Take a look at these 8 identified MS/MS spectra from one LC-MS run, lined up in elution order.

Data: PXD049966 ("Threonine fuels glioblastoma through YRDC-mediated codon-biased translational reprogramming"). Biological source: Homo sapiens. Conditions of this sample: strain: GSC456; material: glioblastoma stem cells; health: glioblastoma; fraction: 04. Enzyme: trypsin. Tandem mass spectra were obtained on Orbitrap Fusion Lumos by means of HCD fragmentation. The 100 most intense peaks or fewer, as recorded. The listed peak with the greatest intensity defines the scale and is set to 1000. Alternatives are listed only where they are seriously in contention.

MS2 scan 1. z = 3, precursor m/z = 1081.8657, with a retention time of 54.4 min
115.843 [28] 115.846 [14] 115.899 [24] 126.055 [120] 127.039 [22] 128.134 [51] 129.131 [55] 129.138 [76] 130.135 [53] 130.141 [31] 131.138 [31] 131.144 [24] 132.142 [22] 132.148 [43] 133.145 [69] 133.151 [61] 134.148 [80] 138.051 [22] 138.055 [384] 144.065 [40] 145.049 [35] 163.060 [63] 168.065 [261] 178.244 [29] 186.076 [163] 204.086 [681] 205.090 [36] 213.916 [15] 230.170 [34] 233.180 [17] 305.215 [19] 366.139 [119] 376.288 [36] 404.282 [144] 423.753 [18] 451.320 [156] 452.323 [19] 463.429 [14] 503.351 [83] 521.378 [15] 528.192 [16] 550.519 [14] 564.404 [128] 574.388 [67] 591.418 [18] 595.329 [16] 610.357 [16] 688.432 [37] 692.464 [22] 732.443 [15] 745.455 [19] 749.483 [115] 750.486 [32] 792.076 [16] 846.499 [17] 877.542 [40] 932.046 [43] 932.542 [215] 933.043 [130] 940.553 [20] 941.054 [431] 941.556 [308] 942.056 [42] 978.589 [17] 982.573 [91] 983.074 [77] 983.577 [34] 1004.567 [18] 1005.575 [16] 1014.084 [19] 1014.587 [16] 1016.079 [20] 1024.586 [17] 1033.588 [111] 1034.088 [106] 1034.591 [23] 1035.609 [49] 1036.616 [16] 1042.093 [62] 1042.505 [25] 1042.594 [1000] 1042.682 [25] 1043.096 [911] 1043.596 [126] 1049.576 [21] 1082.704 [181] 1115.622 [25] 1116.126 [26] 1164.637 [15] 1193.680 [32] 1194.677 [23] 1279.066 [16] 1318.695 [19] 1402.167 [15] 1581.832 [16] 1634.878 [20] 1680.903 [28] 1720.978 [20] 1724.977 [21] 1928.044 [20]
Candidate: [+304.2071]-VVAN[+1362.4808]GTGTQGQLK[+304.2071] (fairly confident)
Molecular formula: C121[13C]14H229N21[15N]4O64
Precursor mass error: -1.0 ppm
Order not fixed by the main ion series: none
Matched peaks: 128.134 = tag reporter | 129.131 = tag reporter | 129.138 = tag reporter | 130.135 = tag reporter | 130.141 = tag reporter | 131.138 = tag reporter | 131.144 = tag reporter | 132.142 = tag reporter | 132.148 = tag reporter | 133.145 = tag reporter | 133.151 = tag reporter | 134.148 = tag reporter | 138.055 = oxonium HexNAc fragment | 144.065 = oxonium HexNAc fragment | 168.065 = oxonium HexNAc-2H2O | 186.076 = oxonium HexNAc-H2O | 204.086 = oxonium HexNAc | 205.090 = oxonium HexNAc isotope | 305.215 = cleaved tag | 366.139 = oxonium HexHexNAc | 376.288 = a1 | 404.282 = b1 | 451.320 = y1 | 452.323 = y1 isotope | 503.351 = b2 | 528.192 = oxonium Hex2HexNAc | 564.404 = y2 | 574.388 = b3 | 688.432 = b4 | 692.464 = y3 | 745.455 = b5 | 749.483 = y4 | 750.486 = y4 isotope | 846.499 = b6 | 877.542 = y5 | 941.054 = Y0^2+ | 941.556 = Y0^2+ isotope | 942.056 = Y0^2+ 2nd isotope | 978.589 = y6 | 1004.567 = b8 | 1005.575 = b8 isotope | 1035.609 = y7 | 1036.616 = y7 isotope | 1042.594 = Y1^2+ | 1043.096 = Y1^2+ isotope | 1043.596 = Y1^2+ 2nd isotope | 1193.680 = y9 | 1194.677 = y9 isotope

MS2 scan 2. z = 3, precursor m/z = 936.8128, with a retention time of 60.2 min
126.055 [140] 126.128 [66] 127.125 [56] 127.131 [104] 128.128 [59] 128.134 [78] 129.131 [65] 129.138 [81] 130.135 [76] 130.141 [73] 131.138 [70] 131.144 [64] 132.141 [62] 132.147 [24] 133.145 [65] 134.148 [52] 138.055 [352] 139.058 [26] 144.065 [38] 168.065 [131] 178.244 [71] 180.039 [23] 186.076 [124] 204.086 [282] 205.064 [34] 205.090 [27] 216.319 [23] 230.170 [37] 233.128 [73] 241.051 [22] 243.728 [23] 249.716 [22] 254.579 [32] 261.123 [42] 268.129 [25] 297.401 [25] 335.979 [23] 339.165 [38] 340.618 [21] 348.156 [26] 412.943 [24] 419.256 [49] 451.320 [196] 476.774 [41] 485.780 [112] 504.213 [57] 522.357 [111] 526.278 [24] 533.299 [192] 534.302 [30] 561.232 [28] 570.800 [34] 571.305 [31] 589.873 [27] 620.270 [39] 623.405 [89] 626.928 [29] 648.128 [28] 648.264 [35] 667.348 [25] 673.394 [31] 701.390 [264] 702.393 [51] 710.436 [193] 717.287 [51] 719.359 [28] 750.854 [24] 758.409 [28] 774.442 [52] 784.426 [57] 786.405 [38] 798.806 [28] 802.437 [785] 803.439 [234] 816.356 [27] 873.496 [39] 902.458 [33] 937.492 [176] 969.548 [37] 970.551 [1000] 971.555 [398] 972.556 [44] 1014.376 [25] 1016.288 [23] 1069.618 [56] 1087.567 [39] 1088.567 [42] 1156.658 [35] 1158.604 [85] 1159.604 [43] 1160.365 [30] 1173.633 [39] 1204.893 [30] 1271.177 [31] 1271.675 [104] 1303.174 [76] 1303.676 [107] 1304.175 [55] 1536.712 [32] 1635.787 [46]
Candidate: [+304.2071]-NNPATPSTAM[+15.9949]GSSVPYSTAK[+304.2071] and O-linked sugar of composition HexNAc1 (+203.079 Da), position not fixed by the fragments (fairly confident)
Matched peaks: 126.128 = tag reporter | 127.125 = tag reporter | 127.131 = tag reporter | 128.128 = tag reporter | 128.134 = tag reporter | 129.131 = tag reporter | 129.138 = tag reporter | 130.135 = tag reporter | 130.141 = tag reporter | 131.138 = tag reporter | 131.144 = tag reporter | 132.141 = tag reporter | 132.147 = tag reporter | 133.145 = tag reporter | 134.148 = tag reporter | 138.055 = oxonium HexNAc fragment | 139.058 = oxonium HexNAc fragment isotope | 144.065 = oxonium HexNAc fragment | 168.065 = oxonium HexNAc-2H2O | 186.076 = oxonium HexNAc-H2O | 204.086 = oxonium HexNAc | 205.064 = int M[+15.9949]G | 205.090 = oxonium HexNAc isotope | 233.128 = int PY-28 | 261.123 = int PY | 348.156 = int PYS | 419.256 = b1 | 451.320 = y1 | 476.774 = y6-18^2+ | 485.780 = y6^2+ | 504.213 = int PSTAM[+15.9949] | 522.357 = y2 | 533.299 = b2 | 534.302 = b2 isotope | 561.232 = int PSTAM[+15.9949]G | 623.405 = y3 | 673.394 = a4 | 701.390 = b4 | 702.393 = b4 isotope | 710.436 = y4 | 774.442 = a5 | 784.426 = b5-18 | 802.437 = b5 | 803.439 = b5 isotope | 873.496 = y5 | 902.458 = y15^2+ | 970.551 = y6 | 971.555 = y6 isotope | 972.556 = y6 2nd isotope | 1069.618 = y7 | 1087.567 = b8 | 1088.567 = b8 isotope | 1156.658 = y8 | 1158.604 = b9 | 1159.604 = b9 isotope | 1303.174 = Y0^2+ | 1303.676 = Y0^2+ isotope | 1304.175 = Y0^2+ 2nd isotope | 1536.712 = b13 | 1635.787 = b14

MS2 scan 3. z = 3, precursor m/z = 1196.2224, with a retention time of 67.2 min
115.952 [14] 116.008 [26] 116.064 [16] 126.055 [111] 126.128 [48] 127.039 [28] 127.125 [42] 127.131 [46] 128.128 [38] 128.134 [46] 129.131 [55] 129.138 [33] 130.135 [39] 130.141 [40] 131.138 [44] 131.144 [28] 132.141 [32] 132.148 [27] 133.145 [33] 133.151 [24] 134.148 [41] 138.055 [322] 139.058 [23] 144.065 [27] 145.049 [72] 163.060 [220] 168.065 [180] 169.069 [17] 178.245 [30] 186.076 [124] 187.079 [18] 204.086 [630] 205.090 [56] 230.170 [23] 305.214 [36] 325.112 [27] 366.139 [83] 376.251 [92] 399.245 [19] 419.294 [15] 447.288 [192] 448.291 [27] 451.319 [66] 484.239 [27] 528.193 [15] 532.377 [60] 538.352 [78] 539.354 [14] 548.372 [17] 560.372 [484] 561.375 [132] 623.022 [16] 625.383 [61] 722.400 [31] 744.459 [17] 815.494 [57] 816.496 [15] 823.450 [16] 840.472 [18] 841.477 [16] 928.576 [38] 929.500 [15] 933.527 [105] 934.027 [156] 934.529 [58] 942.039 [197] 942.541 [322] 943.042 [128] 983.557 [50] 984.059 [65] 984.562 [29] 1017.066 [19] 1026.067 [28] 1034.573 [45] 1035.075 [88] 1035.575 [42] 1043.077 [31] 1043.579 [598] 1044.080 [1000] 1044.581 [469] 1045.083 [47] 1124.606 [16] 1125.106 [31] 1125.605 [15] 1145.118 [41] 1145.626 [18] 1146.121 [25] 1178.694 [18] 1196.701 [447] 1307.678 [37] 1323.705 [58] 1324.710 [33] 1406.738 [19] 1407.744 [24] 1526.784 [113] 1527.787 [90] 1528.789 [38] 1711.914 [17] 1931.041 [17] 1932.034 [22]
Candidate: [+304.2071]-AAIPSALDTN[+1702.5813]SSK[+304.2071] picked at isotope +1 (fairly confident)
Molecular formula: C133[13C]14H247N19[15N]4O77
Order not fixed by the main ion series: P4-S5, T9-N10
Matched peaks: 126.128 = tag reporter | 127.125 = tag reporter | 127.131 = tag reporter | 128.128 = tag reporter | 128.134 = tag reporter | 129.131 = tag reporter | 129.138 = tag reporter | 130.135 = tag reporter | 130.141 = tag reporter | 131.138 = tag reporter | 131.144 = tag reporter | 132.141 = tag reporter | 132.148 = tag reporter | 133.145 = tag reporter | 133.151 = tag reporter | 134.148 = tag reporter | 138.055 = oxonium HexNAc fragment | 139.058 = oxonium HexNAc fragment isotope | 144.065 = oxonium HexNAc fragment | 168.065 = oxonium HexNAc-2H2O | 169.069 = oxonium HexNAc-2H2O isotope | 186.076 = oxonium HexNAc-H2O | 187.079 = oxonium HexNAc-H2O isotope | 204.086 = oxonium HexNAc | 205.090 = oxonium HexNAc isotope | 305.214 = cleaved tag | 366.139 = oxonium HexHexNAc | 376.251 = b1 | 419.294 = a2 | 447.288 = b2 | 448.291 = b2 isotope | 451.319 = y1 | 484.239 = int PSALD | 528.193 = oxonium Hex2HexNAc | 532.377 = a3 | 538.352 = y2 | 539.354 = y2 isotope | 560.372 = b3 | 561.375 = b3 isotope | 625.383 = y3 | 722.400 = y4-17 | 744.459 = b5 | 815.494 = b6 | 816.496 = b6 isotope | 823.450 = y5-17 | 840.472 = y5 | 841.477 = y5 isotope | 928.576 = b7 | 942.039 = Y0^2+ | 942.541 = Y0^2+ isotope | 943.042 = Y0^2+ 2nd isotope | 1043.579 = Y1^2+ | 1044.080 = Y1^2+ isotope | 1044.581 = Y1^2+ 2nd isotope | 1045.083 = Y1^2+ 3rd isotope | 1145.118 = Y2^2+ | 1145.626 = Y2^2+ isotope | 1146.121 = Y2^2+ 2nd isotope | 1323.705 = y10 | 1324.710 = y10 isotope

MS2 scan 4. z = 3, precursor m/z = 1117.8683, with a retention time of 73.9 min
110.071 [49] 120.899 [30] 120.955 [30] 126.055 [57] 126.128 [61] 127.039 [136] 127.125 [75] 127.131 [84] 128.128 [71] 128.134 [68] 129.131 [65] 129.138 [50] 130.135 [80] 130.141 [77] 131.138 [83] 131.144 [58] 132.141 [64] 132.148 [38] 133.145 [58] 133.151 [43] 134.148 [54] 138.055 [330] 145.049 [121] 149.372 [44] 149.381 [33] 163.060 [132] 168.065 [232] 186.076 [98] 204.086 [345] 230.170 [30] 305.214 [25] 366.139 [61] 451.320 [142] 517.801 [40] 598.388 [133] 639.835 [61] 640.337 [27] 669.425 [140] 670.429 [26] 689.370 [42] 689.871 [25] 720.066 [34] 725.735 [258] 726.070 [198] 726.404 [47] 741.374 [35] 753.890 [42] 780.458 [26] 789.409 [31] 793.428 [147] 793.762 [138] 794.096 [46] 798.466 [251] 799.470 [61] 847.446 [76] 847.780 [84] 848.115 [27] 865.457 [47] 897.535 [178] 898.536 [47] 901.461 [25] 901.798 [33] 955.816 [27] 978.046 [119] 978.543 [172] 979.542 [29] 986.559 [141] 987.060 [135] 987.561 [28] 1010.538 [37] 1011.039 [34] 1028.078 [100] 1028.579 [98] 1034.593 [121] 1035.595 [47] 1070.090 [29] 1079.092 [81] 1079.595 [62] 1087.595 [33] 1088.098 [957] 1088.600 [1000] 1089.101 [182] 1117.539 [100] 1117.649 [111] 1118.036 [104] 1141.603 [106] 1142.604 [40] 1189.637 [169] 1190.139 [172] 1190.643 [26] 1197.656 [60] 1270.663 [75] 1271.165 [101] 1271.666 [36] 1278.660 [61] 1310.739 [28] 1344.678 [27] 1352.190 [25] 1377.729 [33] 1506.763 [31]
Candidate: [+304.2071]-N[+1378.4757]ATALYHVEAFK[+304.2071] picked at isotope +1 (fairly confident)
Molecular formula: C131[13C]14H230N20[15N]4O64
Order not fixed by the main ion series: N1-A4
Matched peaks: 110.071 = H immonium | 126.128 = tag reporter | 127.125 = tag reporter | 127.131 = tag reporter | 128.128 = tag reporter | 128.134 = tag reporter | 129.131 = tag reporter | 129.138 = tag reporter | 130.135 = tag reporter | 130.141 = tag reporter | 131.138 = tag reporter | 131.144 = tag reporter | 132.141 = tag reporter | 132.148 = tag reporter | 133.145 = tag reporter | 133.151 = tag reporter | 134.148 = tag reporter | 138.055 = oxonium HexNAc fragment | 168.065 = oxonium HexNAc-2H2O | 186.076 = oxonium HexNAc-H2O | 204.086 = oxonium HexNAc | 305.214 = cleaved tag | 366.139 = oxonium HexHexNAc | 451.320 = y1 | 517.801 = y6^2+ | 598.388 = y2 | 669.425 = y3 | 670.429 = y3 isotope | 725.735 = Y1^3+ | 726.070 = Y1^3+ isotope | 726.404 = Y1^3+ 2nd isotope | 780.458 = y4-18 | 793.428 = Y2^3+ | 793.762 = Y2^3+ isotope | 794.096 = Y2^3+ 2nd isotope | 798.466 = y4 | 799.470 = y4 isotope | 847.446 = Y3^3+ | 847.780 = Y3^3+ isotope | 848.115 = Y3^3+ 2nd isotope | 897.535 = y5 | 898.536 = y5 isotope | 901.461 = Y4^3+ | 901.798 = Y4^3+ isotope | 986.559 = Y0^2+ | 987.060 = Y0^2+ isotope | 987.561 = Y0^2+ 2nd isotope | 1034.593 = y6 | 1035.595 = y6 isotope | 1088.098 = Y1^2+ | 1088.600 = Y1^2+ isotope | 1089.101 = Y1^2+ 2nd isotope | 1117.539 = p^3+ | 1189.637 = Y2^2+ | 1190.139 = Y2^2+ isotope | 1190.643 = Y2^2+ 2nd isotope | 1197.656 = y7 | 1270.663 = Y3^2+ | 1271.165 = Y3^2+ isotope | 1271.666 = Y3^2+ 2nd isotope | 1310.739 = y8

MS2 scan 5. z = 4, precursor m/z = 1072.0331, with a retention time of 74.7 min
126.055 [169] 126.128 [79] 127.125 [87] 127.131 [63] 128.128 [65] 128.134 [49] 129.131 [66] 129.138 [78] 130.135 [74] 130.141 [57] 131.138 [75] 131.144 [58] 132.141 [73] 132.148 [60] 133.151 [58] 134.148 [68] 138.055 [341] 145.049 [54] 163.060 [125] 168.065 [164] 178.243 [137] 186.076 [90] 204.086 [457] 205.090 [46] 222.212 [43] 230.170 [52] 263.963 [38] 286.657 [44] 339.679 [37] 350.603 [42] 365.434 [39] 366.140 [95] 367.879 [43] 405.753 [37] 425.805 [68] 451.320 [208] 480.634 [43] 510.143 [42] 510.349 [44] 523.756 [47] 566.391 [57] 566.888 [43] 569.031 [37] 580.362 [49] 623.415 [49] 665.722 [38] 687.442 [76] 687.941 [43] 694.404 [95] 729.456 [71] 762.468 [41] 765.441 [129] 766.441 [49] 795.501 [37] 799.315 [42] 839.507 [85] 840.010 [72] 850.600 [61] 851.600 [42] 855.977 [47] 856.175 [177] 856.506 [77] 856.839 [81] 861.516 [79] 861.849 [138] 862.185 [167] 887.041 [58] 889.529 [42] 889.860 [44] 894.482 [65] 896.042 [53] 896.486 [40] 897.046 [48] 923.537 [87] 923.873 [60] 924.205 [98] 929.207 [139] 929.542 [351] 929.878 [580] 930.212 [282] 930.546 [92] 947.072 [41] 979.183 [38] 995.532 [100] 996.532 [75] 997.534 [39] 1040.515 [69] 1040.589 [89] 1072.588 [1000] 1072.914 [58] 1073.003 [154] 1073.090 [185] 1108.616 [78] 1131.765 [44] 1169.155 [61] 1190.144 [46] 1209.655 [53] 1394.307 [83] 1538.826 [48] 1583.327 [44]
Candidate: [+304.2071]-K[+304.2071]IPAIN[+1702.5813]QTITEANEK[+304.2071] (fairly confident)
Molecular formula: C160[13C]21H305N25[15N]6O84
Precursor mass error: -1.0 ppm
Order not fixed by the main ion series: K1-I2, P3-I5
Matched peaks: 126.128 = tag reporter | 127.125 = tag reporter | 127.131 = tag reporter | 128.128 = tag reporter | 128.134 = tag reporter | 129.131 = tag reporter | 129.138 = tag reporter | 130.135 = tag reporter | 130.141 = tag reporter | 131.138 = tag reporter | 131.144 = tag reporter | 132.141 = tag reporter | 132.148 = tag reporter | 133.151 = tag reporter | 134.148 = tag reporter | 138.055 = oxonium HexNAc fragment | 168.065 = oxonium HexNAc-2H2O | 186.076 = oxonium HexNAc-H2O | 204.086 = oxonium HexNAc | 205.090 = oxonium HexNAc isotope | 366.140 = oxonium HexHexNAc | 425.805 = b2^2+ | 451.320 = y1 | 566.391 = b5^2+ | 566.888 = b5^2+ isotope | 580.362 = y2 | 623.415 = b6^2+ | 687.442 = b7^2+ | 687.941 = b7^2+ isotope | 694.404 = y3 | 729.456 = b8-17^2+ | 765.441 = y4 | 766.441 = y4 isotope | 850.600 = b2 | 851.600 = b2 isotope | 861.516 = Y0^3+ | 861.849 = Y0^3+ isotope | 862.185 = Y0^3+ 2nd isotope | 894.482 = y5 | 929.207 = Y1^3+ | 929.542 = Y1^3+ isotope | 929.878 = Y1^3+ 2nd isotope | 930.212 = Y1^3+ 3rd isotope | 995.532 = y6 | 996.532 = y6 isotope | 997.534 = y6 2nd isotope | 1108.616 = y7 | 1131.765 = b5 | 1209.655 = y8

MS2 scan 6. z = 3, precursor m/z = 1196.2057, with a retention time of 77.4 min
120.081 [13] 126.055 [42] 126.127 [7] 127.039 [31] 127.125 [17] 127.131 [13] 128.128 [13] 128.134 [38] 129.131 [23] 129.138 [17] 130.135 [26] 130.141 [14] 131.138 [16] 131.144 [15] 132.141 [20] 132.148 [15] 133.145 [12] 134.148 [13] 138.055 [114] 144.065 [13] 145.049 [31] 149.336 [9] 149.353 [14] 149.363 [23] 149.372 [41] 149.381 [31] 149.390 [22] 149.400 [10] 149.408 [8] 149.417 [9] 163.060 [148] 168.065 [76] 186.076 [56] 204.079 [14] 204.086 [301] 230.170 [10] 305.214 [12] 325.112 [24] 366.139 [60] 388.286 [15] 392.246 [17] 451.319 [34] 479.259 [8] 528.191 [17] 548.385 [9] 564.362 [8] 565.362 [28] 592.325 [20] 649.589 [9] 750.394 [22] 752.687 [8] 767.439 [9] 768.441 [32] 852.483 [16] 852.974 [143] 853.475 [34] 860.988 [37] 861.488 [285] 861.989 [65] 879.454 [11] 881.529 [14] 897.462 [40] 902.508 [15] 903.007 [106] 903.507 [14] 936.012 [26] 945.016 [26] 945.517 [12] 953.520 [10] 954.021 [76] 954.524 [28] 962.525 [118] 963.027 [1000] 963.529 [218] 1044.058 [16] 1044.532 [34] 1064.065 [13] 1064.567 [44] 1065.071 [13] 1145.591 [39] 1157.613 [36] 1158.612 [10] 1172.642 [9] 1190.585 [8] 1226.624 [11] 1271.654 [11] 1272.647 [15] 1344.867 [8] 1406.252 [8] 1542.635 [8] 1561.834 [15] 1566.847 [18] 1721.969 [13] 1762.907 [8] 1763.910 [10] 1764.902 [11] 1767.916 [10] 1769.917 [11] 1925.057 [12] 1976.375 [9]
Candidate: [+304.2071]-SAEGTFFIN[+1864.6342]K[+304.2071] (fairly confident)
Molecular formula: C137[13C]14H242N16[15N]4O77
Precursor mass error: -0.9 ppm
Order not fixed by the main ion series: A2-E3, G4-T5
Matched peaks: 120.081 = F immonium | 126.127 = tag reporter | 127.125 = tag reporter | 127.131 = tag reporter | 128.128 = tag reporter | 128.134 = tag reporter | 129.131 = tag reporter | 129.138 = tag reporter | 130.135 = tag reporter | 130.141 = tag reporter | 131.138 = tag reporter | 131.144 = tag reporter | 132.141 = tag reporter | 132.148 = tag reporter | 133.145 = tag reporter | 134.148 = tag reporter | 138.055 = oxonium HexNAc fragment | 144.065 = oxonium HexNAc fragment | 168.065 = oxonium HexNAc-2H2O | 186.076 = oxonium HexNAc-H2O | 204.086 = oxonium HexNAc | 305.214 = cleaved tag | 366.139 = oxonium HexHexNAc | 392.246 = b1 | 451.319 = y1 | 528.191 = oxonium Hex2HexNAc | 565.362 = y2 | 592.325 = b3 | 750.394 = b5 | 861.488 = Y0^2+ | 861.989 = Y0^2+ isotope | 879.454 = b6-18 | 897.462 = b6 | 963.027 = Y1^2+ | 963.529 = Y1^2+ isotope | 1044.532 = b7 | 1064.567 = Y2^2+ | 1065.071 = Y2^2+ isotope | 1145.591 = Y3^2+ | 1157.613 = b8 | 1158.612 = b8 isotope | 1226.624 = Y4^2+ | 1271.654 = b9 | 1272.647 = b9 isotope | 1721.969 = Y0 | 1925.057 = Y1

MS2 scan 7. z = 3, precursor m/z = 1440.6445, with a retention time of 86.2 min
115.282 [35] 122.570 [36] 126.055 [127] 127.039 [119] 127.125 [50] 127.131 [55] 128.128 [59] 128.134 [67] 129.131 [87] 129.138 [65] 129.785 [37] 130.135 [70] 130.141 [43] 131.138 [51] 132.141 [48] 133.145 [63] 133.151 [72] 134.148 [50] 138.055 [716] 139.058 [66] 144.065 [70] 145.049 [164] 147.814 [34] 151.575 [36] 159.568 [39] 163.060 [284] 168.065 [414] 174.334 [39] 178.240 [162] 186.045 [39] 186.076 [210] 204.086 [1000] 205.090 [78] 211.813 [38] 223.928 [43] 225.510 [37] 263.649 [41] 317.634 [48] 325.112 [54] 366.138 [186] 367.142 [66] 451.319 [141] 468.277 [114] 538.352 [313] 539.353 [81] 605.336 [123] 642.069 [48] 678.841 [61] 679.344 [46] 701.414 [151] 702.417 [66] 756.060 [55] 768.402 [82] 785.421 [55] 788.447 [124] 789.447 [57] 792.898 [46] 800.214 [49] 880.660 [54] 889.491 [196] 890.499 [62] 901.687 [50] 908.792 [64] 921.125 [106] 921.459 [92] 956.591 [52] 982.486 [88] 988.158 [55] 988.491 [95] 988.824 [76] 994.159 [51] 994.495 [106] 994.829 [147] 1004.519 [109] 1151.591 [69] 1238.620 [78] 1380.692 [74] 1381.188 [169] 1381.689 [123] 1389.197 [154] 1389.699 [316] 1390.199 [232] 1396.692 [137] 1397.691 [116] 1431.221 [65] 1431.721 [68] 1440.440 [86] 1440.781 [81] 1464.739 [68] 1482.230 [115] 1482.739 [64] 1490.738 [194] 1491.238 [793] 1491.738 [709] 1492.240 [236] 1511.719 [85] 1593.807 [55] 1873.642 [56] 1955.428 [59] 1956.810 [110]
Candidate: [+304.2071]-YHYN[+1540.5285]GTLLDGTSFDTSYSK[+304.2071] picked at isotope +2 (fairly confident)
Molecular formula: C171[13C]14H283N27[15N]4O85
Order not fixed by the main ion series: N4-L8, G10-T11
Matched peaks: 127.125 = tag reporter | 127.131 = tag reporter | 128.128 = tag reporter | 128.134 = tag reporter | 129.131 = tag reporter | 129.138 = tag reporter | 130.135 = tag reporter | 130.141 = tag reporter | 131.138 = tag reporter | 132.141 = tag reporter | 133.145 = tag reporter | 133.151 = tag reporter | 134.148 = tag reporter | 138.055 = oxonium HexNAc fragment | 139.058 = oxonium HexNAc fragment isotope | 144.065 = oxonium HexNAc fragment | 168.065 = oxonium HexNAc-2H2O | 186.076 = oxonium HexNAc-H2O | 204.086 = oxonium HexNAc | 205.090 = oxonium HexNAc isotope | 366.138 = oxonium HexHexNAc | 367.142 = oxonium HexHexNAc isotope | 451.319 = y1 | 468.277 = b1 | 538.352 = y2 | 539.353 = y2 isotope | 605.336 = b2 | 701.414 = y3 | 702.417 = y3 isotope | 768.402 = b3 | 788.447 = y4 | 789.447 = y4 isotope | 889.491 = y5 | 890.499 = y5 isotope | 994.159 = Y1^3+ | 994.495 = Y1^3+ isotope | 994.829 = Y1^3+ 2nd isotope | 1004.519 = y6 | 1151.591 = y7 | 1238.620 = y8 | 1389.197 = Y0^2+ | 1389.699 = Y0^2+ isotope | 1390.199 = Y0^2+ 2nd isotope | 1396.692 = y10 | 1397.691 = y10 isotope | 1490.738 = Y1^2+ | 1491.238 = Y1^2+ isotope | 1491.738 = Y1^2+ 2nd isotope | 1492.240 = Y1^2+ 3rd isotope | 1511.719 = y11

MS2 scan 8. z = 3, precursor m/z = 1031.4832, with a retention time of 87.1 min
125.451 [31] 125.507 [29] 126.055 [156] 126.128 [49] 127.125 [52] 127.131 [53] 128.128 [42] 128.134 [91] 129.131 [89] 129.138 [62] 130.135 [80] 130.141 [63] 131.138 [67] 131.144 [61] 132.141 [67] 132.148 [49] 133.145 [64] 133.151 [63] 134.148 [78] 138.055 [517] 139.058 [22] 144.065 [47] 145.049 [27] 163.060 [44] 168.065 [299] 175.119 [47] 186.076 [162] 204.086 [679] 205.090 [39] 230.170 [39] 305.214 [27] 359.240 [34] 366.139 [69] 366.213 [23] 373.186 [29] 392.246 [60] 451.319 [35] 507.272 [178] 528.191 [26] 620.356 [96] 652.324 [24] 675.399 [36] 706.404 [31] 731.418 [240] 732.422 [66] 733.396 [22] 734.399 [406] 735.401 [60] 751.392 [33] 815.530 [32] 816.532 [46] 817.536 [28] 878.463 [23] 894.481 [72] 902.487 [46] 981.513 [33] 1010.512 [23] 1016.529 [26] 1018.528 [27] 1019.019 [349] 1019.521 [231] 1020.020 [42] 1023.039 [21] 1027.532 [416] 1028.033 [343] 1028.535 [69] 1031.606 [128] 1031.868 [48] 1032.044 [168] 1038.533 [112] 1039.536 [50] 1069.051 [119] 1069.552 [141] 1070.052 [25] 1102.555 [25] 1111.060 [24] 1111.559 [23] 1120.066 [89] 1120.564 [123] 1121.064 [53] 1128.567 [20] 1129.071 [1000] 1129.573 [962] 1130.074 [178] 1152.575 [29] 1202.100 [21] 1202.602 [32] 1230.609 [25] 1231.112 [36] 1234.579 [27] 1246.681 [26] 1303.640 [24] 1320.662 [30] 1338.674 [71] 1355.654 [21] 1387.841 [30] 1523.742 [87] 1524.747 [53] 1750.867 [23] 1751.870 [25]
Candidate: [+304.2071]-SDLNPAN[+1038.3751]GSYPFQALR (fairly confident)
Molecular formula: C125[13C]7H207N25[15N]2O57
Precursor mass error: -0.9 ppm
Order not fixed by the main ion series: P5-A6, P11-Q13, A14-L15
Matched peaks: 126.128 = tag reporter | 127.125 = tag reporter | 127.131 = tag reporter | 128.128 = tag reporter | 128.134 = tag reporter | 129.131 = tag reporter | 129.138 = tag reporter | 130.135 = tag reporter | 130.141 = tag reporter | 131.138 = tag reporter | 131.144 = tag reporter | 132.141 = tag reporter | 132.148 = tag reporter | 133.145 = tag reporter | 133.151 = tag reporter | 134.148 = tag reporter | 138.055 = oxonium HexNAc fragment | 139.058 = oxonium HexNAc fragment isotope | 144.065 = oxonium HexNAc fragment | 168.065 = oxonium HexNAc-2H2O | 175.119 = y1 | 186.076 = oxonium HexNAc-H2O | 204.086 = oxonium HexNAc | 205.090 = oxonium HexNAc isotope | 305.214 = cleaved tag | 359.240 = y3 | 366.139 = oxonium HexHexNAc | 366.213 = y6^2+ | 373.186 = int PFQ | 392.246 = b1 | 507.272 = b2 | 528.191 = oxonium Hex2HexNAc | 620.356 = b3 | 652.324 = y12-17^2+ | 706.404 = a4 | 731.418 = y6 | 732.422 = y6 isotope | 734.399 = b4 | 735.401 = b4 isotope | 894.481 = y7 | 902.487 = b6 | 981.513 = y8 | 1016.529 = b7 | 1027.532 = Y0^2+ | 1028.033 = Y0^2+ isotope | 1028.535 = Y0^2+ 2nd isotope | 1038.533 = y9 | 1039.536 = y9 isotope | 1129.071 = Y1^2+ | 1129.573 = Y1^2+ isotope | 1130.074 = Y1^2+ 2nd isotope | 1152.575 = y10 | 1202.100 = Y1+Fuc^2+ | 1202.602 = Y1+Fuc^2+ isotope | 1230.609 = Y2^2+ | 1231.112 = Y2^2+ isotope | 1303.640 = y12-17 | 1320.662 = y12